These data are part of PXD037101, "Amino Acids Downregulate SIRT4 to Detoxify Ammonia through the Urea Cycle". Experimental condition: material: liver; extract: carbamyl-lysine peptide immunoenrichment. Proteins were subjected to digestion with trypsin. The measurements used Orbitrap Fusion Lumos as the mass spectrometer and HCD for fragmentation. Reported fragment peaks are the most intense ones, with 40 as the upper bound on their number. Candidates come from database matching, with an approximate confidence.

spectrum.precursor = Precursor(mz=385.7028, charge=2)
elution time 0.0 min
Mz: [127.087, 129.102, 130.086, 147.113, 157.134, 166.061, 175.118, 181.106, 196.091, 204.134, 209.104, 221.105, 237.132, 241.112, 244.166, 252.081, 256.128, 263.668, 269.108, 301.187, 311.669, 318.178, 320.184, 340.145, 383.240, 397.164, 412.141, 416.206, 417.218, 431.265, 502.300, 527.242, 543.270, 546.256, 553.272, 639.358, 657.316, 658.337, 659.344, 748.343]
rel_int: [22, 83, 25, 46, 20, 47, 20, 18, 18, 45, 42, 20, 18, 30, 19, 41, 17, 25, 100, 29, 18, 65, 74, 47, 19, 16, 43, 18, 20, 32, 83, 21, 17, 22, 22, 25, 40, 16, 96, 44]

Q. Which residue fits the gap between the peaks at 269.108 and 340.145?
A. It works out to 71.037, which fits alanine (A) (residue mass 71.037).

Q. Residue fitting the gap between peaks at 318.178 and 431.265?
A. The residue mass of leucine or isoleucine (L/I) is 113.084, which matches the gap of 113.087.

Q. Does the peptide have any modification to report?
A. None to report.

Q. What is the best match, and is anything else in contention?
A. MHAINGK (confidence 99%)

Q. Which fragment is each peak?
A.
129.10	y1-H2O
130.09	y1-NH3
147.11	y1
204.13	y2
209.10	HA internal
241.11	a2
269.11	b2
311.67	y6-NH3²⁺
318.18	y3
320.18	y6²⁺
340.15	b3
431.27	y4
502.30	y5
639.36	y6